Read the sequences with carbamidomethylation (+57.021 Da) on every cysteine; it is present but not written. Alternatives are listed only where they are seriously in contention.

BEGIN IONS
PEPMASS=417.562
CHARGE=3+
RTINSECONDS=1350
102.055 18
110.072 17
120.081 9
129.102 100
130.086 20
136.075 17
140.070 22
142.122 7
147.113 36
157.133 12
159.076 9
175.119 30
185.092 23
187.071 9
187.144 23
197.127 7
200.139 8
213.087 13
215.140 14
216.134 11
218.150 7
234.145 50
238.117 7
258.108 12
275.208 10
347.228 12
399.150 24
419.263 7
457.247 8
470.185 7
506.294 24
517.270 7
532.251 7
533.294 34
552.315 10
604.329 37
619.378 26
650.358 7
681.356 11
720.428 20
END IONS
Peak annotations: 147.113 [y1]; 275.208 [y2]; 552.315 [y4]; 681.356 [y5]; 200.139 [b2]; 129.102 [y1-18]; 130.086 [y1-17]; 517.270 [y8-18^2]; 102.055 [Imm-E]; 136.075 [Imm-Y]
Sequence: AKEQIENYKK
Posterior probability: 99%
Next best: none close
Chemical formula: C55H91N15O18 | Calculated mass: 1249.6667 Da | Share of listed intensity explained: 32% | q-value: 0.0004 | Protein's organism: Mus musculus | Measured neutral mass: 1249.664 Da

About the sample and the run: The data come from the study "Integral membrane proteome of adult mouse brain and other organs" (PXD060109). The analysed material came from Mus musculus. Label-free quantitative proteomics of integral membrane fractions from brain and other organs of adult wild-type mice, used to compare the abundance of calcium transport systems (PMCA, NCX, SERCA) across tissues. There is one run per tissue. Recorded for this sample: genotype: wild type; material: forebrain; extract: integral membrane fraction (carbonate-extracted); time: adult. Peptides were produced with trypsin as the protease.